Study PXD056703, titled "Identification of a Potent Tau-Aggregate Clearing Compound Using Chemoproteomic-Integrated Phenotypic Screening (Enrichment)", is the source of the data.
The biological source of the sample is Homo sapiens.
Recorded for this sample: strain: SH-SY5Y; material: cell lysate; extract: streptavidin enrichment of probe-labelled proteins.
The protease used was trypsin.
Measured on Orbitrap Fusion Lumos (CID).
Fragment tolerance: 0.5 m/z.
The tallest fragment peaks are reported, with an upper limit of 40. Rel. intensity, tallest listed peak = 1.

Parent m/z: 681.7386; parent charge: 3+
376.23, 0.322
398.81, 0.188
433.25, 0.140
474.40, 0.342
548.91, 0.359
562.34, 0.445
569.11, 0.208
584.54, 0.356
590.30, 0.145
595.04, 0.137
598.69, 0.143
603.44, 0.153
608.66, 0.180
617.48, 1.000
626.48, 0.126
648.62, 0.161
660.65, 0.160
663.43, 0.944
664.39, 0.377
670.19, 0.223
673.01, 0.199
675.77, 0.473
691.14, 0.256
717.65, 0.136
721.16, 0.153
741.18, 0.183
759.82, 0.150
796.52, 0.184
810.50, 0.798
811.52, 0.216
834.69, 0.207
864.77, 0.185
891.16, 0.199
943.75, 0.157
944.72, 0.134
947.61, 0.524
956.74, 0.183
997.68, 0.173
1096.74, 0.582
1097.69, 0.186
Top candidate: [TMT6plex]-GLALVLSNVHFTGEK[TMT6plex] (confident, 99%)
Elemental formula: C88[13C]8H157N21[15N]2O25; Monoisotopic mass: 2042.1930 Da; Backbone bonds with an ion: 8 of 14; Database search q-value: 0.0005; Protein match: Caspase-2 (CASP2, P42575); Organism: Homo sapiens; Precursor neutral mass: 2042.194 Da; Order not shown by the fragments: G1-L4, V5-L6, S7-N8, G13-E14
Annotated peaks: 376.23 y1; 474.40 y6^2; 548.91 b9^2; 562.34 y3; 584.54 b4; 608.66 b10-H2O^2; 617.48 b10^2; 663.43 y4; 664.39 y4 iso1; 675.77 precursor-H2O^3; 691.14 b11^2; 796.52 b6; 810.50 y5; 811.52 y5 iso1; 834.69 b14^2; 947.61 y6; 997.68 b8; 1096.74 b9; 1097.69 b9 iso1